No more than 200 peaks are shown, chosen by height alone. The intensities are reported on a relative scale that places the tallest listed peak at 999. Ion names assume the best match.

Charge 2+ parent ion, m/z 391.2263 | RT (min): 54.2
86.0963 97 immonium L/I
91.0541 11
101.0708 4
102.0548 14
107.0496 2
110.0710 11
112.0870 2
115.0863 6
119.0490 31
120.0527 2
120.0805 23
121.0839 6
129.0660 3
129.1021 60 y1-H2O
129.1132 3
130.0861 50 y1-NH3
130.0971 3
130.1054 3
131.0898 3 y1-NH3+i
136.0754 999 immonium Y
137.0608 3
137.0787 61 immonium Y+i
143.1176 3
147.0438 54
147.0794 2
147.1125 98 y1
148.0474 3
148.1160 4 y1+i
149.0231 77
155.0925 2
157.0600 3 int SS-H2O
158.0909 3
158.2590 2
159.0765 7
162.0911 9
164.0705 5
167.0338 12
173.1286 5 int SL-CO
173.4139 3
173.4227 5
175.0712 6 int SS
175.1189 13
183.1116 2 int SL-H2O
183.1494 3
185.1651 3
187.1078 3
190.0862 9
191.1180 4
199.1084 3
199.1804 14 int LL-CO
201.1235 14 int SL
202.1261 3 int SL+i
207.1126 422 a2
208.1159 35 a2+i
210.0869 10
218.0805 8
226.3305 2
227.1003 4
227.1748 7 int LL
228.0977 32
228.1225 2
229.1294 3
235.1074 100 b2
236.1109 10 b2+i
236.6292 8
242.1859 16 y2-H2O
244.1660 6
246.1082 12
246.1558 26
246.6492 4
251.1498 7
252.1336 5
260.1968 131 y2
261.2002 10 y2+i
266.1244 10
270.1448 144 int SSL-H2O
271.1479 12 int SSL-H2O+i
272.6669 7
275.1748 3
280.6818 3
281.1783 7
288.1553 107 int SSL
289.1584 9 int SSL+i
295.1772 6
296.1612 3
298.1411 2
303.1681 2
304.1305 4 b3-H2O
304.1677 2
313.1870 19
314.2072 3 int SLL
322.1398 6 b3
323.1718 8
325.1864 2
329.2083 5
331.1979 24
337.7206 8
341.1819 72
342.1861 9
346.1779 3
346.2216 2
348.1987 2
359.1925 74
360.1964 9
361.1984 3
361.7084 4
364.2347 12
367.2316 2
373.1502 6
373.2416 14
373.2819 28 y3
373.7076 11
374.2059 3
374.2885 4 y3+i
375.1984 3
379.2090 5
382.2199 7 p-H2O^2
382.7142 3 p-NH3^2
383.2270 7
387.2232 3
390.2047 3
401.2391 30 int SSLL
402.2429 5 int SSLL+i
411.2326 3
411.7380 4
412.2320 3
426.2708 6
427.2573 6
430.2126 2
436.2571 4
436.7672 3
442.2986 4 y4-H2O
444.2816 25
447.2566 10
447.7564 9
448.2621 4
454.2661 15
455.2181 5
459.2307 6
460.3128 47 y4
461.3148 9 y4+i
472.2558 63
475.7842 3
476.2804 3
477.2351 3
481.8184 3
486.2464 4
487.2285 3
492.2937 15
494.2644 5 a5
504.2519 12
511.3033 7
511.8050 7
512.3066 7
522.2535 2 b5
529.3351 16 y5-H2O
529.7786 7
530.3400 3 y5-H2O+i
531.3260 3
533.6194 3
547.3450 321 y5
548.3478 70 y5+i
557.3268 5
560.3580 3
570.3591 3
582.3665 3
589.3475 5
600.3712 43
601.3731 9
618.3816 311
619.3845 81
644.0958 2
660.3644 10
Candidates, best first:
1. AYSSLLK, 85%
2. YASSLLK, 10%
The order of two neighbouring residues is in doubt.
Modifications: none; Monoisotopic mass: 780.4382 Da; Error: -0.1 ppm; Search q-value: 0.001; Protein: Branched-chain amino acid ABC transporter, permease protein (CLOSTASPAR_02180, C0CYV3); Residues: 40-46; Species: [Clostridium] asparagiforme

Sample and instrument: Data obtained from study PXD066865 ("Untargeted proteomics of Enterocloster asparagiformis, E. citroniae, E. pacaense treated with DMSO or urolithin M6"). Experimental condition: material: cell lysate; treatment: vehicle (DMSO); time: 4 h. Enzymatic digestion was performed using trypsin. Mass spectrometer: Orbitrap Fusion.